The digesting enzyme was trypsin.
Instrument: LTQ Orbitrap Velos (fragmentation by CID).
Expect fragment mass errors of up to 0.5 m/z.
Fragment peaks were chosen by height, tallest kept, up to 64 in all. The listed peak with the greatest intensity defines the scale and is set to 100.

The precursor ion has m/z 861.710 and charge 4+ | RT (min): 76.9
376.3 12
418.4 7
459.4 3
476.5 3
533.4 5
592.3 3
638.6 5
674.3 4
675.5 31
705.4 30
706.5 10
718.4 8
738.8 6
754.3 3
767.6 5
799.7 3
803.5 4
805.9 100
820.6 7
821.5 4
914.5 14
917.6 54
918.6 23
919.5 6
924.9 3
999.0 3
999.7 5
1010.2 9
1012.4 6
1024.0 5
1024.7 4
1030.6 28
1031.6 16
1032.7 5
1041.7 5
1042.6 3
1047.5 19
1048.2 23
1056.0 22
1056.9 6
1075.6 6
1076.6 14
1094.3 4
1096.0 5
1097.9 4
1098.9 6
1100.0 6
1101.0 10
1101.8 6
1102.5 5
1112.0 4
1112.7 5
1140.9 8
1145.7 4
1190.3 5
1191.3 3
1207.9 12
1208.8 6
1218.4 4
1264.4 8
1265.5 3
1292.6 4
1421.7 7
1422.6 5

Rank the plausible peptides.
(+304.21)-LTYLRNPLAEK(+304.21)DEFDIPDLTDNSR [99%]

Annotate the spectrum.
y3 (376.3); b1 (418.4); y8++ (459.4); b5++ (476.5); b6++ (533.4); y5 (592.3); b12+++ (675.5); y6 (705.4); y6 isotope (706.5); y7-NH3 (803.5); b15+++ (805.9); y7 (820.6); y7 isotope (821.5); y8 (917.6); y8 isotope (918.6); b12++ (1012.4); y9 (1030.6); y9 isotope (1031.6); b22-H2O+++ or b22-NH3+++ (1056.0); y10 (1145.7); y18++ (1190.3); b15++ (1207.9); b16++ (1264.4); y11 (1292.6); y12 (1421.7); y12 isotope (1422.6)